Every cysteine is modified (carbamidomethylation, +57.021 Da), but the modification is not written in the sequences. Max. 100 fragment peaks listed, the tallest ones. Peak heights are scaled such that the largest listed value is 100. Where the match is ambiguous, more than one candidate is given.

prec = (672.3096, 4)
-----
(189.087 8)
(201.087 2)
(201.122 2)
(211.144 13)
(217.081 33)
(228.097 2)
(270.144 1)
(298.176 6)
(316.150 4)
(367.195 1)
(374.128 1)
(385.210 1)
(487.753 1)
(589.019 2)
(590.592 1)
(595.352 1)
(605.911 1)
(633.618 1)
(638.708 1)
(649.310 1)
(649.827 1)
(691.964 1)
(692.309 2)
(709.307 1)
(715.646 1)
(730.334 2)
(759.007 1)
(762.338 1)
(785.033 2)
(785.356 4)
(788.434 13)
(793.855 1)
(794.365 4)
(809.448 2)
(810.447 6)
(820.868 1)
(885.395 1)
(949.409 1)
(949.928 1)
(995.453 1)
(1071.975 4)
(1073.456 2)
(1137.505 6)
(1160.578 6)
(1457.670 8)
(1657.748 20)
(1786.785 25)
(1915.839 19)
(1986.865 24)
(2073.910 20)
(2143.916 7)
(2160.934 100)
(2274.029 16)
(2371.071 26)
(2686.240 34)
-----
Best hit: TDVPLSSAEEAECHWADTELNRR
Probability correct: 99%
PTMs: only the fixed ones; Molecular formula: C111H172N34O42S; Calculated mass: 2685.2089 Da; Precursor mass error: +0.1 ppm; Matched intensity: 83%; Bonds covered: 14 of 22; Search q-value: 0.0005; Source protein: Protein O-linked-mannose beta-1,2-N-acetylglucosaminyltransferase 1 (POMGNT1, Q8WZA1); Protein's organism: Homo sapiens; Neutral mass: 2685.209 Da; Residues whose order the peaks leave open: T1-D2, C13-H14, A16-D17, T18-R23
Peaks accounted for: y18 at 2160.934, b2 at 217.081, y20 at 2371.071, y14 at 1786.785, y16 at 1986.865, y17 at 2073.910, y13 at 1657.748, y15 at 1915.839, y19 at 2274.029, int. PL at 211.144, y6 at 788.434, a2 at 189.087, y11 at 1457.670, y18-NH3 at 2143.916, y19^2+ at 1137.505, y9 at 1160.578, int. PLS at 298.176, y12-NH3^2+ at 785.356, b3 at 316.150, y18-H2O^2+ at 1071.975, int. LS at 201.122, int. AE at 201.087, y15-H2O^2+ at 949.409, y14-NH3^2+ at 885.395, y17^3+ at 691.964, y12^2+ at 793.855, int. PLSS at 385.210, y8^2+ at 487.753, y13-NH3^2+ at 820.868

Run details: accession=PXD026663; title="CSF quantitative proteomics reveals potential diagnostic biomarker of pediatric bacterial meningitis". Sample source (organism): Homo sapiens. Experimental condition: material: cerebrospinal fluid. The digestion used trypsin. The experiment used Q Exactive as its mass spectrometer. The peak lists were processed by MaxQuant, which moves fragments of known charge to their 1+ m/z.